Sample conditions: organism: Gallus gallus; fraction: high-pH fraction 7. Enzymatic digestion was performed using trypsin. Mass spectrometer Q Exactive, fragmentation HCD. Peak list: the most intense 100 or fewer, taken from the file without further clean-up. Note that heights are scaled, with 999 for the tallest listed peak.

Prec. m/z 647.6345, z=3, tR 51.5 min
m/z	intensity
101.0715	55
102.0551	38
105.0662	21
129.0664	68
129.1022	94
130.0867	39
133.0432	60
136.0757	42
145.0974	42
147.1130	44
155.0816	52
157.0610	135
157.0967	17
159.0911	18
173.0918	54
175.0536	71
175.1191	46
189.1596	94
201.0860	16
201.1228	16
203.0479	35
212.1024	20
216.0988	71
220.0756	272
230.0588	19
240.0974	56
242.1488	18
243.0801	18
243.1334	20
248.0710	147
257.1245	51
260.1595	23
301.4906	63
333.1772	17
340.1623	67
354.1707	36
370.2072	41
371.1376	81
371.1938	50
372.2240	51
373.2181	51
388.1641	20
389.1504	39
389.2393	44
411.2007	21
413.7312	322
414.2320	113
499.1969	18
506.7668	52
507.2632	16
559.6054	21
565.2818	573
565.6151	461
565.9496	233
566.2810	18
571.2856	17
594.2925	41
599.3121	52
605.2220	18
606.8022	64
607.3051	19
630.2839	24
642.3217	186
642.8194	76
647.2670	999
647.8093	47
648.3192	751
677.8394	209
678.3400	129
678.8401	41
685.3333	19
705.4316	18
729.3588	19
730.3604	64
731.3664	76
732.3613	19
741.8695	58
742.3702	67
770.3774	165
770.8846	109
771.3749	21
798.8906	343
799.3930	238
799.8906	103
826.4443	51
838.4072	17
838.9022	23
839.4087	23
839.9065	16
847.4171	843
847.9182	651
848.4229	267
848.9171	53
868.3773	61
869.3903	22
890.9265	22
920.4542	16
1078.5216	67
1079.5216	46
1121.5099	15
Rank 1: C(cam)SPGGQAAAEADARPETPR
Confidence: 99%
Molecular formula: C77H125N27O30S
Explained intensity: 64%
Bond coverage: 14 of 18
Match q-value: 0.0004
Protein's organism: Gallus gallus
Residues the ladder does not order: A11-D12, A13-R14, P15-E16, T17-P18
Ion assignments: 101.07 -> immonium Q, 102.06 -> immonium E, 133.04 -> a1, 155.08 -> internal-PG, 173.09 -> internal-AE-CO, 175.12 -> y1, 201.09 -> internal-AE, 212.10 -> internal-PGG, 220.08 -> a2, 230.06 -> b2-H2O, 248.07 -> b2, 257.12 -> internal-GQA, 340.16 -> internal-PGGQ, 373.22 -> y3, 411.20 -> internal-PGGQA, 413.73 -> y7^2, 414.23 -> y7^2 isotope, 506.77 -> y9^2, 565.28 -> y17^3, 565.62 -> y17^3 isotope, 565.95 -> y17^3 2nd isotope, 566.28 -> y17^3 3rd isotope, 571.29 -> y10^2, 594.29 -> y18^3, 599.31 -> y5, 606.80 -> y11^2, 607.31 -> y11^2 isotope, 642.32 -> y12^2, 642.82 -> y12^2 isotope, 677.84 -> y13^2, 678.34 -> y13^2 isotope, 678.84 -> y13^2 2nd isotope, 741.87 -> y14^2, 742.37 -> y14^2 isotope, 770.38 -> y15^2, 770.88 -> y15^2 isotope, 798.89 -> y16^2, 799.39 -> y16^2 isotope, 799.89 -> y16^2 2nd isotope, 826.44 -> y7, 838.41 -> y17-H2O^2, 838.90 -> y17-NH3^2, 839.41 -> y17-NH3^2 isotope, 839.91 -> y17-NH3^2 2nd isotope, 847.42 -> y17^2, 847.92 -> y17^2 isotope, 848.42 -> y17^2 2nd isotope, 848.92 -> y17^2 3rd isotope, 890.93 -> y18^2